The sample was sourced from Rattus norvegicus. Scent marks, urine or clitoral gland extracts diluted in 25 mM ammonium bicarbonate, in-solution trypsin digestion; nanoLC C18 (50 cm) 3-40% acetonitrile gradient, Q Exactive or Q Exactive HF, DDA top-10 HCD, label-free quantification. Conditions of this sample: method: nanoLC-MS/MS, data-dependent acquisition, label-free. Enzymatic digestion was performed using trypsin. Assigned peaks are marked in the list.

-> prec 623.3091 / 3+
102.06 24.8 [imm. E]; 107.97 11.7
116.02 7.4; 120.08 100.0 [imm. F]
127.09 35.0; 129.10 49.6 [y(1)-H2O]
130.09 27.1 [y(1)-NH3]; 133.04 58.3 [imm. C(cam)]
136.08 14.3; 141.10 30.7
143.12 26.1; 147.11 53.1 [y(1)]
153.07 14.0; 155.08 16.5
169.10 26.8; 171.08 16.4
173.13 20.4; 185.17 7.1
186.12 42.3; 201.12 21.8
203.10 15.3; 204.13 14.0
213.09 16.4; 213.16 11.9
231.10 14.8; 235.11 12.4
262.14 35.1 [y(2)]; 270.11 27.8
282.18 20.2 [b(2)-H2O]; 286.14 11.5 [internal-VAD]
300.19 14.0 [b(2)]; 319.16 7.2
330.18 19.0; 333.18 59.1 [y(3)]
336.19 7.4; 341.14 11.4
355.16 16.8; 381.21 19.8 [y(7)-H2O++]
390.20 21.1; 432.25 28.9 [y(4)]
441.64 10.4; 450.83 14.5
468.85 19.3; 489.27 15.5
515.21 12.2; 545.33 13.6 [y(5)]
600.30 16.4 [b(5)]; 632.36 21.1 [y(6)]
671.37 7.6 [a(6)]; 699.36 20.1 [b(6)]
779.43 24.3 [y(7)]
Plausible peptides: {"IK[Carboxymethyl]ENGVC[Carbamidomethyl]TEFSLVADK": "70%"}